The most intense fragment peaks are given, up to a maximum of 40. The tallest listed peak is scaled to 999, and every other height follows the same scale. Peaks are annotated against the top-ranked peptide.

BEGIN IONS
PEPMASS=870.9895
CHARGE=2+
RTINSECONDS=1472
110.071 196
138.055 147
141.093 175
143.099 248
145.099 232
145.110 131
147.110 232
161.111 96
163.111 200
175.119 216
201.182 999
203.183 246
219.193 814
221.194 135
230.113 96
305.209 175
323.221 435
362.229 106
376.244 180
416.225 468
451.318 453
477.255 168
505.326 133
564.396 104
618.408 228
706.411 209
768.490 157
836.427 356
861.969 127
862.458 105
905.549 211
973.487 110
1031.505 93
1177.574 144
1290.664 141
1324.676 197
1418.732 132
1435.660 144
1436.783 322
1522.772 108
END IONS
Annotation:
451.318,y1 +K(itraq8)
564.396,y2 +I
768.490,y4 +GF
905.549,y5 +H
836.427,b5
973.487,b6 +H
1177.574,b8 +GF
1290.664,b9 +I
110.071,Imm-H
Interpretation: (itraq8)-ITDSDHGFIK(itraq8)
Assignment confidence: 0.90
PTMs: an iTRAQ 8-plex tag on the N-terminus and an iTRAQ 8-plex tag on K10
Chemical formula: C64[13C]14H125N19[15N]2O23
Calculated mass: 1739.9668 Da
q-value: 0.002
From protein: Coatomer subunit delta (C7M84_024141, A0A423U1U4)
Residues: 311-320

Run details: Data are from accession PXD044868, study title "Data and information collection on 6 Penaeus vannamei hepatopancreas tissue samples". Species: Penaeus vannamei. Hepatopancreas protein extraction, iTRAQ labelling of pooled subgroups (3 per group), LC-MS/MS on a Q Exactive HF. Recorded for this sample: material: hepatopancreas; treatment: white spot syndrome virus infection; time: 12 h post infection. The peptides result from digestion with trypsin. Data acquired on Q Exactive HF.